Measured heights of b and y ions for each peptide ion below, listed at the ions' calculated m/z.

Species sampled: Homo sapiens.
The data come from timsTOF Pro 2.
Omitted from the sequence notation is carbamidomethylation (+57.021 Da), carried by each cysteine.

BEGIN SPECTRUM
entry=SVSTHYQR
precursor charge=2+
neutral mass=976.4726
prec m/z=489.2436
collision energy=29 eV
[791.379,100] [y6]  [466.241,70] [y3]
[704.347,47] [y5]  [603.300,40] [y4]
[375.187,24] [b4]  [675.310,19] [b6]
[803.368,13] [b7]  [274.140,5] [b3]
[303.178,4] [y2]  [890.448,4] [y7]
END SPECTRUM

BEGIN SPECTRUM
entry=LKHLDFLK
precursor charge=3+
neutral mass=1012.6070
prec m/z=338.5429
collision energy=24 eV
[407.265,100] [y3]  [377.716,98] [b6++]
[607.356,82] [b5]  [635.376,70] [y5]
[260.197,66] [y2]  [386.721,64] [y6++]
[772.435,60] [y6]  [522.292,60] [y4]
[492.329,58] [b4]  [450.769,50] [y7++]
[379.245,44] [b3]  [754.425,35] [b6]
END SPECTRUM

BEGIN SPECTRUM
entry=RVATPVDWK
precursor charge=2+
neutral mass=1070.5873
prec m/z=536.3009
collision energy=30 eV
[739.410,100] [b7]  [333.192,47] [y2]
[624.383,12] [b6]  [915.493,8] [y8]
[525.314,8] [b5]  [428.262,7] [b4]
[448.219,5] [y3]  [925.489,5] [b8]
[644.340,2] [y5]  [327.214,2] [b3]
[745.388,1] [y6]
END SPECTRUM

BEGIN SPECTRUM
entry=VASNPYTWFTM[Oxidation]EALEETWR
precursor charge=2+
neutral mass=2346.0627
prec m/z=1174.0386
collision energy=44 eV
[462.246,100] [y3]  [904.452,59] [y7]
[1281.578,55] [y10]  [919.431,53] [b8]
[591.289,50] [y4]  [372.188,48] [b4]
[833.415,48] [y6]  [720.331,45] [y5]
[1066.499,30] [b9]  [1614.726,25] [y12]
[1314.582,10] [b11]
END SPECTRUM

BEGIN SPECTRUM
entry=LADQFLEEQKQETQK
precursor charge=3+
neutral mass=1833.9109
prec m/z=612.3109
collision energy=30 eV
[704.359,100] [y11++]  [825.902,91] [y13++]
[861.421,55] [y14++]  [768.389,41] [y12++]
[574.283,30] [y9++]  [575.282,28] [b5]
[633.320,23] [y5]  [817.409,21] [b7]
[630.825,19] [y10++]  [300.155,18] [b3]
[509.762,18] [y8++]  [505.262,17] [y4]
[761.415,15] [y6]  [1260.643,13] [y10]
[376.219,12] [y3]  [946.452,9] [b8]
[1147.559,9] [y9]  [428.214,8] [b4]
[1018.516,7] [y8]  [844.910,3] [b14++]
END SPECTRUM

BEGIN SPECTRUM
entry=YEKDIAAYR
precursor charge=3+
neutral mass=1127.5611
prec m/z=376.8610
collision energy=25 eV
[409.219,100] [y3]  [708.367,26] [y6]
[480.257,24] [y4]  [338.182,23] [y2]
[536.235,22] [b4]  [593.341,19] [y5]
[418.735,11] [y7++]  [720.356,11] [b6]
[293.113,9] [b2]  [483.256,7] [y8++]
[791.393,7] [b7]  [649.319,5] [b5]
[836.462,4] [y7]
END SPECTRUM

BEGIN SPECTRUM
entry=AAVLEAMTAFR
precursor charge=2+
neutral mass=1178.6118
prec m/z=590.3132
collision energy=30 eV
[825.392,100] [y7]  [625.313,54] [y5]
[696.350,53] [y6]  [938.476,49] [y8]
[494.272,29] [y4]  [242.150,19] [b3]
[1037.545,16] [y9]  [484.277,15] [b5]
[858.439,11] [b9]  [355.234,11] [b4]
[1108.582,11] [y10]  [393.224,9] [y3]
[686.354,9] [b7]  [322.187,6] [y2]
[787.402,5] [b8]  [555.314,5] [b6]
END SPECTRUM

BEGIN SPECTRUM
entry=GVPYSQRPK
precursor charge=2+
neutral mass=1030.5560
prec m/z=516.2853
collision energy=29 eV
[875.473,100] [y7]  [615.357,73] [y5]
[778.421,58] [y6]  [885.458,18] [b8]
[632.304,17] [b6]  [400.267,16] [y3]
[254.150,15] [b3]  [528.325,13] [y4]
[788.405,13] [b7]
END SPECTRUM

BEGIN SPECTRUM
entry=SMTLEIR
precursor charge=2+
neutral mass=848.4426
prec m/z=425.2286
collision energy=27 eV
[631.377,100] [y5]  [530.330,12] [y4]
[288.203,10] [y2]  [417.246,8] [y3]
[762.418,3] [y6]  [320.127,3] [b3]
[675.338,1] [b6]
END SPECTRUM

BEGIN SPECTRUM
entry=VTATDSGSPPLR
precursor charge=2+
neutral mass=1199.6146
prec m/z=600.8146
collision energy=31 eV
[1000.506,100] [y10]  [929.469,94] [y9]
[482.309,76] [y4]  [713.394,57] [y7]
[488.235,54] [b5]  [828.421,54] [y8]
[632.289,48] [b7]  [272.160,35] [b3]
[626.362,27] [y6]  [1101.553,27] [y11]
[569.341,14] [y5]
END SPECTRUM

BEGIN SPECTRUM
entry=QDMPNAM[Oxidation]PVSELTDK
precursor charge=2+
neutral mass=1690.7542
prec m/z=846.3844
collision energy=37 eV
[1035.503,100] [y9]  [1317.635,90] [y12]
[888.467,86] [y8]  [476.271,71] [y4]
[657.266,71] [b6]  [244.093,69] [b2]
[363.187,55] [y3]  [605.314,53] [y5]
[375.133,53] [b3]  [586.229,53] [b5]
[262.140,47] [y2]  [692.346,45] [y6]
[1220.583,44] [y11]  [1087.455,41] [b10]
[1000.423,38] [b9]  [1106.540,30] [y10]
[791.415,23] [y7]
END SPECTRUM

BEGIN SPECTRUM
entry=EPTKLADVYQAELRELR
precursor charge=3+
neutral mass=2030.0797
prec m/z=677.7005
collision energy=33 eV
[731.886,100] [y12++]  [788.428,45] [y13++]
[573.295,45] [b10++]  [569.329,32] [b5]
[872.449,31] [b15++]  [343.719,29] [y5++]
[807.928,29] [b14++]  [928.991,29] [b16++]
[640.366,26] [b6]  [573.347,23] [y4]
[638.854,22] [y10++]  [755.393,20] [b7]
[852.476,20] [y14++]  [696.367,20] [y11++]
[1145.584,19] [b10]  [288.203,18] [y2]
[902.999,18] [y15++]  [417.246,18] [y3]
[589.320,17] [y9++]  [729.877,17] [b13++]
[815.473,14] [y6]  [509.266,8] [b9++]
[1177.632,4] [y9]
END SPECTRUM

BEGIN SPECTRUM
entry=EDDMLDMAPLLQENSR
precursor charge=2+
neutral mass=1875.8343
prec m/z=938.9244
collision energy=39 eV
[956.516,100] [y8]  [921.333,85] [b8]
[633.295,40] [y5]  [1027.553,33] [y9]
[719.255,29] [b6]  [1273.620,24] [y11]
[859.463,22] [y7]  [604.228,21] [b5]
[850.296,21] [b7]  [505.237,20] [y4]
[1372.612,19] [b12]  [376.194,18] [y3]
[491.144,18] [b4]  [746.379,16] [y6]
[1244.554,15] [b11]  [360.104,14] [b3]
[1131.470,10] [b10]  [1158.594,7] [y10]
END SPECTRUM

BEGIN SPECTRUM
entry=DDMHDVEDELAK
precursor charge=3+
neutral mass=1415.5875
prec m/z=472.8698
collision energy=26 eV
[528.254,100] [y9++]  [331.234,76] [y3]
[651.288,74] [y11++]  [614.188,50] [b5]
[842.299,50] [b7]  [713.256,48] [b6]
[575.304,24] [y5]  [460.277,22] [y4]
[704.346,22] [y6]  [918.441,10] [y8]
END SPECTRUM